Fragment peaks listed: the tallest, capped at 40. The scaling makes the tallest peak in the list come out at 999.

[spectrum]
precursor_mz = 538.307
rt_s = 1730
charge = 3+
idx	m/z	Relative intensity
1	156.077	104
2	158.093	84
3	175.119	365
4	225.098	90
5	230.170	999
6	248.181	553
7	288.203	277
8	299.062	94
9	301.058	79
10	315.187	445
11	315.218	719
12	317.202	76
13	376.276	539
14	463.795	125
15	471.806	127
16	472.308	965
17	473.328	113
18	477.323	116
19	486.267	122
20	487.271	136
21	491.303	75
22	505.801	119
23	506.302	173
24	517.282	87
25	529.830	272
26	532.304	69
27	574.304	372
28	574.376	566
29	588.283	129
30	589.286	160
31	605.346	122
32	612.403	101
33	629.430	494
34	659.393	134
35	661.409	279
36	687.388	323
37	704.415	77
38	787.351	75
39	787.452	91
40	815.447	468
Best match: (tmt)-SAEGLQHSPTK(tmt)
Conf.: 99%
Molecular formula: C64[13C]8H119N17[15N]2O22 | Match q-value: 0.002 | Protein match: Protein pellino (Pli, O77237) | Measured neutral mass: 1611.899 Da | Residues whose order the peaks leave open: A2-E3
Ions assigned:
230.170	intact tag
317.202	b1
376.276	y1
477.323	y2
517.282	b3
532.304	p-H2O+++
574.304	b4
574.376	y3
659.393	a5
661.409	y4
687.388	b5
787.452	a6
815.447	b6

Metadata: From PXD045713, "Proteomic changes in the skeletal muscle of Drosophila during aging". Taxonomy: Drosophila melanogaster. The sample: run type: fraction series; strain: w1118; material: thorax (skeletal muscle), male; mixed conditions: age 1 week and 8 weeks; fraction: 13. The protease used was trypsin. MS2 spectra: HCD, acquired on Orbitrap Fusion.